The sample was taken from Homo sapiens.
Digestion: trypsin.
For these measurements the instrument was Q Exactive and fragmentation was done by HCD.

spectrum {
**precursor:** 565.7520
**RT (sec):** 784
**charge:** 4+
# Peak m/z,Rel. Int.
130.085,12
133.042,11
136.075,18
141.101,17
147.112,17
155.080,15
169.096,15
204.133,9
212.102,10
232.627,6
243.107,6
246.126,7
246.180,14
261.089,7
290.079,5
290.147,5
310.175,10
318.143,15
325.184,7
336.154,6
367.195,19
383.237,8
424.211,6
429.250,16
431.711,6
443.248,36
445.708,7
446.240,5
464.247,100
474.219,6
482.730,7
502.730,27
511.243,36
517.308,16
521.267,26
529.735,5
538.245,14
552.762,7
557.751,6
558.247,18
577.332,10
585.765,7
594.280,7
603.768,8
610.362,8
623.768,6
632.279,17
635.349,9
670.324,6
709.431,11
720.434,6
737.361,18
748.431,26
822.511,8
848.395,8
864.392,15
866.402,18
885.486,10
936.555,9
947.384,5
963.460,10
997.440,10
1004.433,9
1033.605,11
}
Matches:
  (cam)-KPSYHGYNQMMEC(cam)LPGYK, 0.65
  K(cam)PSYHGYNQMMEC(cam)LPGYK, 0.05
Measured neutral mass: 2258.979 Da
Ion assignments, assuming the first: 464.247 y4 | 502.730 b8²⁺ | 367.195 y3 | 136.075 Y immonium | 866.402 y7 | 737.361 y6 | 558.247 b9-NH3²⁺ | 632.279 b10²⁺ | 147.112 y1 | 318.143 internal-PGY | 130.085 y1-NH3 | 133.042 C(cam) immonium | 310.175 y2 | 577.332 y5 | 997.440 y8 | 848.395 y7-H2O | 445.708 b7²⁺ | 232.627 y4²⁺ | 670.324 b5 | 557.751 b9-H2O²⁺ | 623.768 b10-NH3²⁺ | 446.240 y4-H2O